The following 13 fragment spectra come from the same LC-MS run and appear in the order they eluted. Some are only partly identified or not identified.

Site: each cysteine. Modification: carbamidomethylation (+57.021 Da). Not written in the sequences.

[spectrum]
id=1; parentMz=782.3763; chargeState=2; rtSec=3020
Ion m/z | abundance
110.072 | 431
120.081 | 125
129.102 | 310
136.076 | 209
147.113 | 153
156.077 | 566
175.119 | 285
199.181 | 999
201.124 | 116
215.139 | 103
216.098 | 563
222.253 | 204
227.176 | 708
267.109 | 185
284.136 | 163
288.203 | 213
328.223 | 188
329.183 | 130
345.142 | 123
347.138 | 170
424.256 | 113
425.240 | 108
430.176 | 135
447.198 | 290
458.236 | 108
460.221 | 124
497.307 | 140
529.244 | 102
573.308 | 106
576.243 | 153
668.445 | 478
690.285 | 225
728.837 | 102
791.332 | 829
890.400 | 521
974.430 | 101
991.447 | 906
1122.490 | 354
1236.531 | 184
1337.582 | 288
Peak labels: 156.077 is y1 | 284.136 is y2 | 447.198 is y3 | 576.243 is y4 | 690.285 is y5 | 791.332 is y6 | 890.400 is y7 | 991.447 is y8 | 1122.490 is y9 | 1236.531 is y10 | 1337.582 is y11 | 227.176 is b2 | 328.223 is b3 | 573.308 is b5 | 267.109 is y2-NH3 | 430.176 is y3-NH3 | 974.430 is y8-NH3 | 424.256 is b4-H2O | 425.240 is b4-NH3 | 199.181 is a2 | 201.124 is internal-TV | 215.139 is internal-LT | 216.098 is internal-TN | 329.183 is internal-LTN | 345.142 is internal-TNE | 347.138 is internal-TNM | 460.221 is internal-LTNM | 110.072 is H immonium | 136.076 is Y immonium
Best match: LLTNMTVTNEYQH - high, 99%
Species: Homo sapiens

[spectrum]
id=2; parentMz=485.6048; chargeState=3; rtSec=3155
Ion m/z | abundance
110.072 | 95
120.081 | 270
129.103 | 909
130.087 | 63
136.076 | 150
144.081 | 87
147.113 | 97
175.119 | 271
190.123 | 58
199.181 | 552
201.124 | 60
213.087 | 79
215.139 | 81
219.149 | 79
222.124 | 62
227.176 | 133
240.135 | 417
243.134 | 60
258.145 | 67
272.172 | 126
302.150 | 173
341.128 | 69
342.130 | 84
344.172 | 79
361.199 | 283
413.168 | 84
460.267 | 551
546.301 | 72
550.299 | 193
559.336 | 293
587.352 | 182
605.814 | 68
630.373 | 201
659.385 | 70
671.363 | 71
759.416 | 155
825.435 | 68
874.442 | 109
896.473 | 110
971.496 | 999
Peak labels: 175.119 is y1 | 361.199 is y2 | 460.267 is y3 | 559.336 is y4 | 630.373 is y5 | 759.416 is y6 | 874.442 is y7 | 971.496 is y8 | 550.299 is y9²⁺ | 671.363 is y11²⁺ | 227.176 is b2 | 825.435 is b7 | 896.473 is b8 | 344.172 is y2-NH3 | 222.124 is y3-NH3²⁺ | 605.814 is y10-H2O²⁺ | 199.181 is a2 | 213.087 is internal-PD | 215.139 is internal-LE-CO | 240.135 is internal-EK-H2O | 243.134 is internal-LE | 258.145 is internal-EK | 342.130 is internal-PDE | 413.168 is internal-PDEA
Best match: LLEKPDEAVVWR - high, 99%
Species: Homo sapiens

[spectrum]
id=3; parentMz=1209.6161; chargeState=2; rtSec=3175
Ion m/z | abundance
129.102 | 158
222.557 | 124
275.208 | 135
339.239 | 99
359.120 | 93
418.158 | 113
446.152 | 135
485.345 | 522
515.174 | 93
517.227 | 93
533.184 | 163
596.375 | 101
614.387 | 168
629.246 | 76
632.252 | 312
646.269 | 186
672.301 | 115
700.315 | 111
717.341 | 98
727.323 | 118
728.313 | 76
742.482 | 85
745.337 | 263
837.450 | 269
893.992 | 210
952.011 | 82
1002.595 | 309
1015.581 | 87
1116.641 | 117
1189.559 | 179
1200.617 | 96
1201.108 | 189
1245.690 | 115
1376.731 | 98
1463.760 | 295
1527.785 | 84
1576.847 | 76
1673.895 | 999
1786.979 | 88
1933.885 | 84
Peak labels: 275.208 is y2 | 485.345 is y4 | 614.387 is y5 | 742.482 is y6 | 1002.595 is y8 | 1116.641 is y9 | 1245.690 is y10 | 1376.731 is y11 | 1463.760 is y12 | 1576.847 is y13 | 1673.895 is y14 | 837.450 is y14²⁺ | 1786.979 is y15 | 893.992 is y15²⁺ | 517.227 is b5 | 632.252 is b6 | 745.337 is b7 | 1933.885 is b17 | 129.102 is y1-H2O | 596.375 is y5-H2O | 727.323 is b7-H2O | 728.313 is b7-NH3 | 717.341 is a7 | 1200.617 is precursor-H2O²⁺ | 1201.108 is precursor-NH3²⁺ | 339.239 is internal-PLK | 359.120 is internal-NED | 418.158 is internal-SSNE | 446.152 is internal-SNED | 672.301 is internal-PISMEN
Best match: VSSNEDLPISMENPYKEPLKK - high, 99%
Species: Homo sapiens

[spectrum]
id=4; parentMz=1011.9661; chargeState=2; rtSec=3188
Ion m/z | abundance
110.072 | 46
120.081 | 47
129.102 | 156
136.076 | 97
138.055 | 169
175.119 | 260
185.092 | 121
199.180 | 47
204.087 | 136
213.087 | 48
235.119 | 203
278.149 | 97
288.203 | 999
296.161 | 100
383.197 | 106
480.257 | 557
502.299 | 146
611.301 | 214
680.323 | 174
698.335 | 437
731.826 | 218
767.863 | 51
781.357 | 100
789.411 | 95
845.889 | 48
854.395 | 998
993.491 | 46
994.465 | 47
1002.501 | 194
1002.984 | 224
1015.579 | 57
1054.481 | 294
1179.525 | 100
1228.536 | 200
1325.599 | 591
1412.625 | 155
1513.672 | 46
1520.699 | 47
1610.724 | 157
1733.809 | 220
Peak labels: 383.197 is y3 | 480.257 is y4 | 1054.481 is y9 | 1228.536 is y11 | 1325.599 is y12 | 1513.672 is y14 | 1610.724 is y15 | 854.395 is y16²⁺ | 611.301 is b6 | 698.335 is b7 | 1412.625 is b14 | 845.889 is y16-NH3²⁺ | 680.323 is b7-H2O | 185.092 is internal-SP | 213.087 is internal-DP | 235.119 is internal-PH | 278.149 is internal-PPT-H2O | 296.161 is internal-PPT | 110.072 is H immonium
Best match: LSDPPTSPSSPSQMMPHVQ - high, 99%
Species: Homo sapiens

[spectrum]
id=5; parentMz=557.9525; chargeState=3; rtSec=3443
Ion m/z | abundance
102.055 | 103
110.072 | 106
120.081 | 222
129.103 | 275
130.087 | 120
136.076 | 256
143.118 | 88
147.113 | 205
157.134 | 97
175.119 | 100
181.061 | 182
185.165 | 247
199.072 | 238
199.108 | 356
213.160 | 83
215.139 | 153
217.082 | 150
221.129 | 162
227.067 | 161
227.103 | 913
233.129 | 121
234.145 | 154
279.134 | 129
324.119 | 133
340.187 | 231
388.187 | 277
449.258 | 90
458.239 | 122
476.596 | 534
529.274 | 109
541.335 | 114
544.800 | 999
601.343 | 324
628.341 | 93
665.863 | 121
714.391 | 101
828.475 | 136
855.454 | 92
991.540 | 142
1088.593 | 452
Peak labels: 147.113 is y1 | 234.145 is y2 | 541.335 is y5 | 828.475 is y7 | 991.540 is y8 | 1088.593 is y9 | 544.800 is y9²⁺ | 601.343 is y10²⁺ | 665.863 is y11²⁺ | 714.391 is y12²⁺ | 476.596 is y12³⁺ | 129.103 is y1-H2O | 130.087 is y1-NH3 | 227.067 is b2-H2O | 324.119 is b3-H2O | 102.055 is a1 | 217.082 is a2 | 199.108 is internal-PE-CO | 227.103 is internal-PE | 340.187 is internal-PEL | 136.076 is Y immonium
Best match: EDPELPYMRPPLSK - high, 99%
Species: Homo sapiens

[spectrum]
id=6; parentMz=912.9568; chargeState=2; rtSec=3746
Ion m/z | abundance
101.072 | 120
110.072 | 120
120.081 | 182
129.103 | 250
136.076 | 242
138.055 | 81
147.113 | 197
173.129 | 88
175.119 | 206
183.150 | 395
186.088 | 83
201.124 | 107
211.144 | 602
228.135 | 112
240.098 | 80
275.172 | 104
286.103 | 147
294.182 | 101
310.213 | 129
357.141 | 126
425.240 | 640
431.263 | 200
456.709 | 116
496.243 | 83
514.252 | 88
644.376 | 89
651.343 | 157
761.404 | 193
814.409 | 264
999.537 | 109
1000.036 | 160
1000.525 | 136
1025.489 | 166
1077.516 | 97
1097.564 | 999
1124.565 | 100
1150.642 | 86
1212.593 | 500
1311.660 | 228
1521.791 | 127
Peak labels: 147.113 is y1 | 275.172 is y2 | 431.263 is y4 | 651.343 is y6 | 814.409 is y7 | 1097.564 is y10 | 1212.593 is y11 | 1311.660 is y12 | 1521.791 is y14 | 761.404 is y14²⁺ | 514.252 is b5 | 129.103 is y1-H2O | 286.103 is b3-H2O | 496.243 is b5-H2O | 183.150 is internal-PL-CO | 211.144 is internal-PL | 228.135 is internal-VQ | 310.213 is internal-PLV | 425.240 is internal-PLVD | 101.072 is Q immonium | 136.076 is Y immonium
Best match: N[Deamidated]STPLVDPSVYGYGVQK - high, 99%
Species: Homo sapiens

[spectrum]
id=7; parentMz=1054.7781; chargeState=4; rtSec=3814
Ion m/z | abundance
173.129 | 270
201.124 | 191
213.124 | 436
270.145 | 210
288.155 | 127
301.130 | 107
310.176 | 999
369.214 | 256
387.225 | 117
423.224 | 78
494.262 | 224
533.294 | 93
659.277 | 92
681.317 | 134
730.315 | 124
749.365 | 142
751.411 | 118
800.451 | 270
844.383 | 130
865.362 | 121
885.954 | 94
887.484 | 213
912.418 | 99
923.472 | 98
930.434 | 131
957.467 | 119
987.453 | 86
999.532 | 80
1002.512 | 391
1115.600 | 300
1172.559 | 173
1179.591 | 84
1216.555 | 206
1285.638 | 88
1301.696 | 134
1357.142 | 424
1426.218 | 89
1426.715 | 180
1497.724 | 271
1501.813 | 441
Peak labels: 310.176 is y2 | 681.317 is y5 | 844.383 is y6 | 957.467 is y7 | 1172.559 is y10 | 1285.638 is y11 | 1497.724 is y13 | 749.365 is y13²⁺ | 1357.142 is y25²⁺
Best match: [Acetyl]-LRPCARASPAGPRAYHGDSVASLGTQPDLGSALYQENYK - low, 60%

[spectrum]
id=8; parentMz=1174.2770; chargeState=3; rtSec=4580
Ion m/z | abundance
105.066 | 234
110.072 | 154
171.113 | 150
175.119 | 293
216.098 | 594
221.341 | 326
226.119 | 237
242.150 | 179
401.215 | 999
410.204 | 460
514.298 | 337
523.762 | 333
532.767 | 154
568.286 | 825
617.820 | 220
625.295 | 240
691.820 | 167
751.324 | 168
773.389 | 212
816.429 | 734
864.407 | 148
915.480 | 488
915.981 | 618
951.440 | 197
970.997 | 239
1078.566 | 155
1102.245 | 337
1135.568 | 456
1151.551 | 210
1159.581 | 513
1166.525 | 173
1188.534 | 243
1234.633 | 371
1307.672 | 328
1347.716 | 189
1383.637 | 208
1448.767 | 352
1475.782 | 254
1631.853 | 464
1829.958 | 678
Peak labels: 175.119 is y1 | 401.215 is y3 | 514.298 is y4 | 1078.566 is y9 | 1307.672 is y11 | 1631.853 is y14 | 816.429 is y14²⁺ | 1829.958 is y16 | 915.480 is y16²⁺ | 1102.245 is y30³⁺ | 216.098 is b2 | 410.204 is b4 | 625.295 is b6 | 1166.525 is b11 | 970.997 is y17-NH3²⁺ | 171.113 is internal-AV | 226.119 is internal-QP | 242.150 is internal-LQ | 110.072 is H immonium | 915.981 is y16²⁺ M+1
Best match: SQPPSQPEDLSLAVLQPTPQVTQEQGHLLPER picked at isotope +1 - fairly high, 90%
Species: Homo sapiens

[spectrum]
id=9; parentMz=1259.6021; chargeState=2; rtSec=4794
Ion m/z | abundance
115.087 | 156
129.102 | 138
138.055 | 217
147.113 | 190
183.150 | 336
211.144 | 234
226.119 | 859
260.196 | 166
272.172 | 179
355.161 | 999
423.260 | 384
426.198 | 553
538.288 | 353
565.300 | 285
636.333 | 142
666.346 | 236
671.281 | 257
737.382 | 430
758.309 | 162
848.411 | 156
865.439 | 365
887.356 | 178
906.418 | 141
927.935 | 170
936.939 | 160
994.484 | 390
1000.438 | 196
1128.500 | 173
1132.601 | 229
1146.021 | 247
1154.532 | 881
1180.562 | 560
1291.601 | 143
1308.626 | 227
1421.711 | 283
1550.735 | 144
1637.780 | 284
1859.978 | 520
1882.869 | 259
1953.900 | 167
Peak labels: 147.113 is y1 | 260.196 is y2 | 423.260 is y3 | 538.288 is y4 | 666.346 is y5 | 737.382 is y6 | 865.439 is y7 | 994.484 is y8 | 1180.562 is y9 | 1308.626 is y10 | 1421.711 is y11 | 1550.735 is y12 | 1637.780 is y13 | 1882.869 is y16 | 1953.900 is y17 | 1154.532 is y20²⁺ | 211.144 is b2 | 565.300 is b5 | 636.333 is b6 | 129.102 is y1-H2O | 848.411 is y7-NH3 | 1291.601 is y10-NH3 | 1146.021 is y20-NH3²⁺ | 183.150 is a2 | 226.119 is internal-PQ | 355.161 is internal-PQE | 426.198 is internal-PQEA
Best match: PLPQEAGGMSELQWEQAQDYLK - high, 99%
Species: Homo sapiens

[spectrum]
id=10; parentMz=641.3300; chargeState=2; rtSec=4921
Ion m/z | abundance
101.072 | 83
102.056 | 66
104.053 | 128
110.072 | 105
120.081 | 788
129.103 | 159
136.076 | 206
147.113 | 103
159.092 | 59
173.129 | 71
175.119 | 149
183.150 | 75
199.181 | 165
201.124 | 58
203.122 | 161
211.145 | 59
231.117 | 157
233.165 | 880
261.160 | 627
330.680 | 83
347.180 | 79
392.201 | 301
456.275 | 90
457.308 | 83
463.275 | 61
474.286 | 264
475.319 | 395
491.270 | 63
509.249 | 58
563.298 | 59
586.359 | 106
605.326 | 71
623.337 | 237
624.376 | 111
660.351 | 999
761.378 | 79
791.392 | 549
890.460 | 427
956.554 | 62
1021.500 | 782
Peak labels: 175.119 is y1 | 563.298 is y5 | 660.351 is y6 | 330.680 is y6²⁺ | 791.392 is y7 | 890.460 is y8 | 1021.500 is y9 | 261.160 is b2 | 392.201 is b3 | 491.270 is b4 | 233.165 is a2 | 463.275 is a4 | 173.129 is internal-IS-CO | 201.124 is internal-IS | 203.122 is internal-MV-CO | 231.117 is internal-MV | 104.053 is M immonium | 120.081 is F immonium
Best match: FIMVMPGMISR - low, 50%; alternatively FLMVMPGMISR - low, 50%

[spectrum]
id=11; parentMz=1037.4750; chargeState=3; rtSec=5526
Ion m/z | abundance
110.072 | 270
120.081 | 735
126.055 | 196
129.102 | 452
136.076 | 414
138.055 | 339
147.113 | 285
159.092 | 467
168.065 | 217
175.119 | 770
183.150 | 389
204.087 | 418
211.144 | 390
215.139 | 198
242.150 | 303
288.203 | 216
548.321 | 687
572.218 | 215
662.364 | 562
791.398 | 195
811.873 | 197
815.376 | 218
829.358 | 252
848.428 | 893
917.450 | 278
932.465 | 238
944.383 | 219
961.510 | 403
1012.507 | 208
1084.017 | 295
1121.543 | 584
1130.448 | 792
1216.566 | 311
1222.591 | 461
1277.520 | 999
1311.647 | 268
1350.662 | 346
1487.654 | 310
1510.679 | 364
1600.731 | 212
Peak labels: 175.119 is y1 | 288.203 is y2 | 548.321 is y4 | 662.364 is y5 | 791.398 is y6 | 848.428 is y7 | 961.510 is y8 | 1121.543 is y9 | 1222.591 is y10 | 1350.662 is y11 | 1510.679 is y12 | 917.450 is y15²⁺ | 1084.017 is y18²⁺ | 829.358 is b6 | 944.383 is b7 | 1130.448 is b9 | 1277.520 is b10 | 1487.654 is b12 | 1600.731 is b13 | 183.150 is internal-PI-CO | 211.144 is internal-PI | 120.081 is F immonium | 136.076 is Y immonium | 159.092 is W immonium
Best match: NRQN[Deamidated]WEDADFPILCQTCLGENPYIR - low, 40%; alternatively N[Deamidated]RQNWEDADFPILCQTCLGENPYIR - very low, 35%; alternatively NRQ[Deamidated]NWEDADFPILCQTCLGENPYIR - very low, 25%
Species: Homo sapiens

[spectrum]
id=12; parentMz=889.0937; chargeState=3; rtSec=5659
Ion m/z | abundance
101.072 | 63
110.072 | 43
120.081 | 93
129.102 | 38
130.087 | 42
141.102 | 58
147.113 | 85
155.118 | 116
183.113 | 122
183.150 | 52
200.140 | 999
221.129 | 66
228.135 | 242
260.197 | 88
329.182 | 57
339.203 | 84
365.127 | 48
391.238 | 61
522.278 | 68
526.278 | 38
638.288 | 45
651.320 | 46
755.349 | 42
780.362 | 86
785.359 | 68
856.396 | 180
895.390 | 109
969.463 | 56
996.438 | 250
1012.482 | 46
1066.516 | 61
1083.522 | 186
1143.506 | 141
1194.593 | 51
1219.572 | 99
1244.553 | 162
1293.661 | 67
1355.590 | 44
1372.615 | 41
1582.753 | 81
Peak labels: 147.113 is y1 | 260.197 is y2 | 391.238 is y3 | 522.278 is y4 | 651.320 is y5 | 780.362 is y6 | 895.390 is y7 | 996.438 is y8 | 1143.506 is y9 | 1244.553 is y10 | 1372.615 is y11 | 1582.753 is y13 | 969.463 is y16²⁺ | 1219.572 is y21²⁺ | 228.135 is b2 | 329.182 is b3 | 1012.482 is b9 | 1083.522 is b10 | 1293.661 is b12 | 129.102 is y1-H2O | 130.087 is y1-NH3 | 1355.590 is y11-NH3 | 200.140 is a2 | 339.203 is internal-PLQ | 101.072 is Q immonium | 110.072 is H immonium | 120.081 is F immonium
Best match: NITNN[Deamidated]GIHFAPLQTFTDEEMMIK - medium, 80%; alternatively NITN[Deamidated]NGIHFAPLQTFTDEEMMIK - very low, 15%
Species: Homo sapiens

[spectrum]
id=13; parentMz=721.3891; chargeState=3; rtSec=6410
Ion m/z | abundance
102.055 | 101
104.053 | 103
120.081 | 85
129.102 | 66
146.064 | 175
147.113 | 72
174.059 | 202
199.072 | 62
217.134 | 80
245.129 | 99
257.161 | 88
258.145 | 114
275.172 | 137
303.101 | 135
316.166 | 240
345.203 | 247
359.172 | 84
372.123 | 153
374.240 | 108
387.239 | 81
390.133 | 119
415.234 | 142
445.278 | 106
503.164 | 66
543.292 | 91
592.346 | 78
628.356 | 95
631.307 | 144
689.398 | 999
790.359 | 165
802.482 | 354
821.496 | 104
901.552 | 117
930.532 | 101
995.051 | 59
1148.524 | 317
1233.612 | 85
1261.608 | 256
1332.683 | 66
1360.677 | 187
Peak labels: 147.113 is y1 | 275.172 is y2 | 374.240 is y3 | 445.278 is y4 | 592.346 is y5 | 689.398 is y6 | 345.203 is y6²⁺ | 802.482 is y7 | 901.552 is y8 | 821.496 is y14²⁺ | 930.532 is y16²⁺ | 995.051 is y17²⁺ | 174.059 is b1 | 303.101 is b2 | 390.133 is b3 | 790.359 is b6 | 1148.524 is b9 | 1261.608 is b10 | 631.307 is b10²⁺ | 1360.677 is b11 | 129.102 is y1-H2O | 257.161 is y2-H2O | 258.145 is y2-NH3 | 372.123 is b3-H2O | 503.164 is b4-H2O | 146.064 is a1 | 1233.612 is a10 | 1332.683 is a11 | 217.134 is internal-PF-CO | 245.129 is internal-PF | 316.166 is internal-PFA | 359.172 is internal-PFN | 415.234 is internal-PFAV | 543.292 is internal-PFAVQ | 102.055 is E immonium | 104.053 is M immonium | 120.081 is F immonium
Best match: [Acetyl]-MESMLRPFNLVIPFAVQK - high, 99%
Species: Homo sapiens

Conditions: Material from Homo sapiens was analysed. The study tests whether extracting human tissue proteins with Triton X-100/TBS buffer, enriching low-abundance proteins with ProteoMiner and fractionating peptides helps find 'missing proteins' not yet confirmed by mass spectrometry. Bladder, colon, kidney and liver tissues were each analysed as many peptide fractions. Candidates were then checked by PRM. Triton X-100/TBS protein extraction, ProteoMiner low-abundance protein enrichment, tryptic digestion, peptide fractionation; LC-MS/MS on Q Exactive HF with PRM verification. Experimental condition: material: kidney tissue; method: LC-MS/MS, Q Exactive HF. Spectra were acquired by HCD fragmentation.